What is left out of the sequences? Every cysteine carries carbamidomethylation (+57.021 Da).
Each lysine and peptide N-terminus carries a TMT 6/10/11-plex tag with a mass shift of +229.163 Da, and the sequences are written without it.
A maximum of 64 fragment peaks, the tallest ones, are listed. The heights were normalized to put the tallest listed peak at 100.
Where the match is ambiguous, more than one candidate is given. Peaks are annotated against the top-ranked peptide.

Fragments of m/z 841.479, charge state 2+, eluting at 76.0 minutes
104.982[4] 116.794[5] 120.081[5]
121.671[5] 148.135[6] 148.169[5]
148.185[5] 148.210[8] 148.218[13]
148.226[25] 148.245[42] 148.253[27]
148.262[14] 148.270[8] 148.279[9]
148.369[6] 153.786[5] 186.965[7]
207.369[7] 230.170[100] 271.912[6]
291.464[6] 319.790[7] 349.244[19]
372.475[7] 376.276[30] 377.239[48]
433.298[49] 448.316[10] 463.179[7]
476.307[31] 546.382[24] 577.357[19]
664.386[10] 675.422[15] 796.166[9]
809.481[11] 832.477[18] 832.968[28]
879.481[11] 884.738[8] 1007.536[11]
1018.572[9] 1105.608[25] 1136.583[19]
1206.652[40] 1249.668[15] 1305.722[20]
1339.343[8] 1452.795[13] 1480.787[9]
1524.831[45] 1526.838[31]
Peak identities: imm. F at 120.081, intact tag at 230.170, a1 at 349.244, y1 at 376.276, b1 at 377.239, y2 at 433.298, a2 at 448.316, b2 at 476.307, y3 at 546.382, b3 at 577.357, b4 at 664.386, y4 at 675.422, precursor-H2O 2+ at 832.477, precursor-NH3 2+ at 832.968, b6 at 879.481, b7 at 1007.536, y7 at 1018.572, y8 at 1105.608, b8 at 1136.583, y9 at 1206.652, b9 at 1249.668, y10 at 1305.722
Peptide call: FVTSNTQELGK, 0.99
Modified residues: only the fixed ones
Calculated monoisotopic mass: 1680.9452 Da
Backbone bonds with an ion: 9 of 10
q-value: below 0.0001
From protein: Arsenite-resistance protein 2 (SRRT, A0ABI7W8R1)
Residues: 699-709
Taxon: Felis catus
Stretches of unproven order: N5-T6

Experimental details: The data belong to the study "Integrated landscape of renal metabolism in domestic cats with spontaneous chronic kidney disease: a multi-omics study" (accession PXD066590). Sample: Felis catus. Conditions of this sample: material: kidney cortex. The peptides result from digestion with trypsin. Acquisition instrument: Orbitrap Fusion Lumos.